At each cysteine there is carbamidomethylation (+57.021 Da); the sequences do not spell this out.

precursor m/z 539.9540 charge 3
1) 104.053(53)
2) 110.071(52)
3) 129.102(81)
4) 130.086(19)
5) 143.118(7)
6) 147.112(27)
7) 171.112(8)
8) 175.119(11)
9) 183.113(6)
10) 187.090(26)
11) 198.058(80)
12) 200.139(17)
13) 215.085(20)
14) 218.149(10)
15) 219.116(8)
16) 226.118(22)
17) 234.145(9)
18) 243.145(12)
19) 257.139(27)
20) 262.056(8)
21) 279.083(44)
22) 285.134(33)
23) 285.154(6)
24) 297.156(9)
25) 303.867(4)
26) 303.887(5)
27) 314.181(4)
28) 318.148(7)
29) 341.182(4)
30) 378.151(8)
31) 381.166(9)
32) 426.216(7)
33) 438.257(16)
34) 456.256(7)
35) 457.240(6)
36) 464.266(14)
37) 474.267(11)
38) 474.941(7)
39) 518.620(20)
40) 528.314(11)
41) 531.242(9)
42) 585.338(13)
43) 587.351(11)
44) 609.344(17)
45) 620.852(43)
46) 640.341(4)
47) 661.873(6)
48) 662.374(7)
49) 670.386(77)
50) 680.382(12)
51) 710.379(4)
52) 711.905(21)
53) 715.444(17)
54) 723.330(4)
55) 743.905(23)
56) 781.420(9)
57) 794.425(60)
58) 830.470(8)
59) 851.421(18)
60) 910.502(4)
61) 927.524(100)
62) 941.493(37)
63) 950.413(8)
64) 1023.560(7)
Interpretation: MM(ox)VANKPDKIQQAK (confidence 0.98)
Molecular formula: C68H120N20O21S2 | Mass error: +1.4 ppm | Bond coverage: 12 of 13 | Organism: Homo sapiens | Residues the ladder does not order: none
What each peak is: 104.053 imm. M | 129.102 y1-H2O | 130.086 y1-NH3 | 143.118 internal VA-CO | 147.112 y1 | 171.112 internal VA | 200.139 y2-H2O | 215.085 b2-CH4SO | 218.149 y2 | 243.145 internal NK | 279.083 b2 | 285.154 internal VAN | 314.181 internal ANK | 318.148 internal M(ox)VA | 341.182 internal KPD | 378.151 b3 | 456.256 y4-H2O | 457.240 y4-NH3 | 464.266 y8++ | 474.267 y4 | 518.620 precursor-CH4SO+++ | 528.314 y9++ | 585.338 y10++ | 587.351 y5 | 620.852 y11++ | 661.873 y12-NH3++ | 662.374 y12-NH3++ iso1 | 670.386 y12++ | 710.379 internal PDKIQQ | 711.905 y13-CH4SO++ | 715.444 y6 | 743.905 y13++ | 830.470 y7 | 910.502 y8-NH3 | 927.524 y8

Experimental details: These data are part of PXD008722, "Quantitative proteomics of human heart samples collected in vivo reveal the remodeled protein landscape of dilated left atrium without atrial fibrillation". The sample analysed here came from Homo sapiens. Proteolysis was carried out with trypsin. Spectra were acquired by HCD fragmentation; the instrument was Q Exactive.